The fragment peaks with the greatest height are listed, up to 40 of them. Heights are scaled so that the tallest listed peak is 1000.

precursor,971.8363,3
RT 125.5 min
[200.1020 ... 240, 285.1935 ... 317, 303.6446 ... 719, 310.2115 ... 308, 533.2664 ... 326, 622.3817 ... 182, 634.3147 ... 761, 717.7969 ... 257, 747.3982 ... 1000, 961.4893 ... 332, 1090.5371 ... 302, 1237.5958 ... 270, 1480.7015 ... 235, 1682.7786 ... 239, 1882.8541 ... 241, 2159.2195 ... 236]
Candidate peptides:
#1 AAGLPVITPVIVTNSDQFEDVLTTQER (90%)
Formula: C128H209N33O44; Theoretical neutral mass: 2912.5131 Da; Precursor error: -8.9 ppm; Intensity explained: 66%; Bonds covered: 9 of 26; Observed mass: 2912.487 Da; Order not shown by the fragments: A1-G3, L4-I7, T8-S15, D16-Q17, D20-V21, T24-R27
Labelled peaks: y6 at 747.3982 | y5 at 634.3147 | y8 at 961.4893 | y4 at 533.2664 | internal LPV at 310.2115 | y9 at 1090.5371 | y10 at 1237.5958 | b3 at 200.1020 | y12 at 1480.7015 | b7 at 622.3817

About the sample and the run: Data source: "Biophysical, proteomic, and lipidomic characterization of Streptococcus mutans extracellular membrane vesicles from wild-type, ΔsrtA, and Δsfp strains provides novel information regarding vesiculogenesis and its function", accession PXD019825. Sample species: Streptococcus mutans serotype C. Sample details: material: cytoplasmic membrane; medium: Terleckyj defined medium; genotype: srtA deletion. The proteins were cleaved with trypsin. Instrument | Q Exactive HF.